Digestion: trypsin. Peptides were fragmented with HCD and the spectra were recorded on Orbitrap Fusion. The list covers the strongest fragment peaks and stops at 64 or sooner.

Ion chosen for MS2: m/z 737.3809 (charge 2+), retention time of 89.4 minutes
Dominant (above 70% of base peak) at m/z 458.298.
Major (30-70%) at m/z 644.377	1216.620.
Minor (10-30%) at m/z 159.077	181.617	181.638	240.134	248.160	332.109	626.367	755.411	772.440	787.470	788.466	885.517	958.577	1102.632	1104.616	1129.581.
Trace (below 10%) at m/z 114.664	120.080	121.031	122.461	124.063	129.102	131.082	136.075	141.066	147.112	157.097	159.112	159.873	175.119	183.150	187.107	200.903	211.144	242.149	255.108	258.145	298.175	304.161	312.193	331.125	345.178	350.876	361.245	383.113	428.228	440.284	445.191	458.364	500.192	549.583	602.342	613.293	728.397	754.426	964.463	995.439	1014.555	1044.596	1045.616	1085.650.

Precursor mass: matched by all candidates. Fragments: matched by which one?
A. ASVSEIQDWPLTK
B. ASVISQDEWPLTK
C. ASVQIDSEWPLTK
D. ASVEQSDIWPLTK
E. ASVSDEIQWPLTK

E, i.e. ASVSDEIQWPLTK.

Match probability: 99%
Peak identities:
  129.102 y1-H2O
  131.082 a2
  141.066 b2-H2O
  147.112 y1
  159.077 b2
  159.112 int(SV-CO)
  183.150 int(PL-CO)
  187.107 int(SV)
  211.144 int(PL)
  240.134 b3-H2O
  242.149 int(IQ)
  248.160 y2
  258.145 b3
  312.193 int(PLT)
  332.109 int(SDE)
  345.178 b4
  361.245 y3
  428.228 int(IQW)
  440.284 y4-H2O
  445.191 int(SDEI)
  458.298 y4
  626.367 y5-H2O
  644.377 y5
  754.426 y6-H2O
  755.411 y6-NH3
  772.440 y6
  885.517 y7
  1014.555 y8
  1129.581 y9
  1216.620 y10